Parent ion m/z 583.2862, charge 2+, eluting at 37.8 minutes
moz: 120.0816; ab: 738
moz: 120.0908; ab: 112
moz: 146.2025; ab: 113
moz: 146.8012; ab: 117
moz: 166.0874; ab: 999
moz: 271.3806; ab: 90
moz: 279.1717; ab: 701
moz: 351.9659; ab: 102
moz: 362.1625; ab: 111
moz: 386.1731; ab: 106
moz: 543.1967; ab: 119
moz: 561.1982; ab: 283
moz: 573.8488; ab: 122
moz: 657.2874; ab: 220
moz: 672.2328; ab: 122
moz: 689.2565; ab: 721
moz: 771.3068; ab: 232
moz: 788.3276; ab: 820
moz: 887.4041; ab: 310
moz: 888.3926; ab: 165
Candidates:
* MGDEQQVVIF, 0.99
Modifications: none | Elemental formula: C51H80N12O17S | Error: +8.0 ppm | Share of listed intensity explained: 80% | Backbone bonds with an ion: 5 of 9 | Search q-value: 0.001 | Source protein: Chemotaxis protein CheW (SAMN02745219_00455, A0A1M6BNE9) | Measured neutral mass: 1164.558 Da | Termini: one end was not made by the enzyme | Stretches of unproven order: M1-Q5
Peaks accounted for:
166.0874: y1
788.3276: b7
120.0816: immonium F
689.2565: b6
279.1717: y2
887.4041: b8
561.1982: b5
771.3068: b7-NH3
672.2328: b6-NH3
543.1967: b5-H2O

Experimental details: organism=Desulfofundulus sp. TPOSR. The study asks which enzymes a newly isolated thermophilic sulfate reducer uses to oxidise methanol, since its methyl transferase operon is incomplete. Cells were grown with sulfate and methanol, ethanol or lactate as electron donor, in medium with or without cobalt and vitamin B12, and whole-cell proteomes were compared by label-free quantification. Experimental condition: strain: TPOSR (DSM 110707); genome: GCF_011393055.1; material: cells; time: mid-exponential phase. Digestion: trypsin. Which instrument and fragmentation? Orbitrap Exploris 480 and HCD.